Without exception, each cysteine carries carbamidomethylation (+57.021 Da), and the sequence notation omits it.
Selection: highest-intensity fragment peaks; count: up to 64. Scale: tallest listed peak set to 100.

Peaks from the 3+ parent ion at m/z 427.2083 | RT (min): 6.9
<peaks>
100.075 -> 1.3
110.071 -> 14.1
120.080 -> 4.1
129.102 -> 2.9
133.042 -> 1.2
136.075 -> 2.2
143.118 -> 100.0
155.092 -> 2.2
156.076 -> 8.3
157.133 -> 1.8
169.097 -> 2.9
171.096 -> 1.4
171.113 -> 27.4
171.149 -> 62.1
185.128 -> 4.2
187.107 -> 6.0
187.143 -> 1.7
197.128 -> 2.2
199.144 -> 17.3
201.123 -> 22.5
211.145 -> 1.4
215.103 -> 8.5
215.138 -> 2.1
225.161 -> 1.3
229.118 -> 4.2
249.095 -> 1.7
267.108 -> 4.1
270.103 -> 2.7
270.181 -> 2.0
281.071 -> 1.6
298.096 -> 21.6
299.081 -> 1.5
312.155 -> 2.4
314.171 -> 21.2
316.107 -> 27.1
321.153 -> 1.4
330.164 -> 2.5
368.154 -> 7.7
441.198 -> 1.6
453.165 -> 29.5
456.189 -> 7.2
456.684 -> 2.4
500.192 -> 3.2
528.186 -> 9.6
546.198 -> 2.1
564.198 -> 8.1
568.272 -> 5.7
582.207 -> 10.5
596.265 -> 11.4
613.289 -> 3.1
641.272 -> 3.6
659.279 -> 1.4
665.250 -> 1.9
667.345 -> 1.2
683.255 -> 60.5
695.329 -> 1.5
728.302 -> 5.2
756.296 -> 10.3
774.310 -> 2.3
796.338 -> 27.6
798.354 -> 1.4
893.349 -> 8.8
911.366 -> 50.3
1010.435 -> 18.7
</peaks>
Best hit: AVVVDITEHCH
Reliability: secure
Lower-ranked matches: none in contention
Mods: only the fixed ones; Formula: C54H86N16O18S; Calculated monoisotopic mass: 1278.6027 Da; Precursor mass error: +0.3 ppm; Matched intensity: 87%; Bonds covered: 9 of 10; Stretches of unproven order: A1-V2
Fragment assignments:
- imm(H), 110.071
- imm(C(cam)), 133.042
- a2, 143.118
- y1, 156.076
- b2, 171.113
- int. VV-CO, 171.149
- int. VD-CO, 187.107
- int. IT-CO, 187.143
- int. IT-H2O, 197.128
- int. VV, 199.144
- int. DI-CO, 201.123
- int. VD, 215.103
- int. IT, 215.138
- int. DI, 229.118
- int. EH-H2O, 249.095
- int. EH, 267.108
- b3, 270.181
- y2-H2O, 298.096
- int. DIT-H2O, 312.155
- int. VVD, 314.171
- y2, 316.107
- int. DIT, 330.164
- int. TEH, 368.154
- y3, 453.165
- y7++, 456.189
- int. TEHC, 528.186
- y4-H2O, 564.198
- y4, 582.207
- y5-H2O, 665.250
- y5, 683.255
- y6, 796.338
- y7-H2O, 893.349
- y7, 911.366
- y8, 1010.435

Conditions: Peptides were produced with trypsin as the protease. Instrument: Orbitrap Fusion Lumos.